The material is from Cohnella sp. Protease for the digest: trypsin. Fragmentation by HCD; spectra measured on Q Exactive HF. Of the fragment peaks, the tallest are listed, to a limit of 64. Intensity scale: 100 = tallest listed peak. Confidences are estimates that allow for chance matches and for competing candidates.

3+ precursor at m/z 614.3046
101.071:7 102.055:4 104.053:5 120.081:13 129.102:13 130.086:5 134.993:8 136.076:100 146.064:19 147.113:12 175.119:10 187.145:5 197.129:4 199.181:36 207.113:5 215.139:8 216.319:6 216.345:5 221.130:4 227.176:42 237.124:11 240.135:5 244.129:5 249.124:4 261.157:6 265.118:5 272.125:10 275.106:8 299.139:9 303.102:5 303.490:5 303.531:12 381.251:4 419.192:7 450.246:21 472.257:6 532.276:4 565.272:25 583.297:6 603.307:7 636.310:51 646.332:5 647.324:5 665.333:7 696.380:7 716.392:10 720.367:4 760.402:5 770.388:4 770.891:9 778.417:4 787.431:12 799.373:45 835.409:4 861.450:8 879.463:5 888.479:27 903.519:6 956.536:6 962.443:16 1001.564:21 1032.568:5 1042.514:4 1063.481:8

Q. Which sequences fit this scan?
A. EKMYLLTYYADQFR
Match confidence: 0.99
Also possible: n/a

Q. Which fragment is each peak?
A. immonium Q = 101.071 | a1 = 102.055 | immonium M = 104.053 | immonium F = 120.081 | immonium Y = 136.076 | y1 = 175.119 | int. LT-28 = 187.145 | int. LT-18 = 197.129 | int. LL-28 = 199.181 | int. LT = 215.139 | int. LL = 227.176 | int. TY-28 = 237.124 | b2-18 = 240.135 | int. TY = 265.118 | y3 = 450.246 | y4 = 565.272 | y5 = 636.310 | b5-18 = 647.324 | b5 = 665.333 | b6-18 = 760.402 | b6 = 778.417 | y6 = 799.373 | b7-18 = 861.450 | b7 = 879.463 | y7 = 962.443 | y8 = 1063.481

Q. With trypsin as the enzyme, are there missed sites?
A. The number of missed sites is 1: after K2.

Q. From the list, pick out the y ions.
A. y1, y3, y4, y5, y6, y7 and y8.

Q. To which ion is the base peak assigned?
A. m/z 136.076: immonium Y, the immonium ion of tyrosine.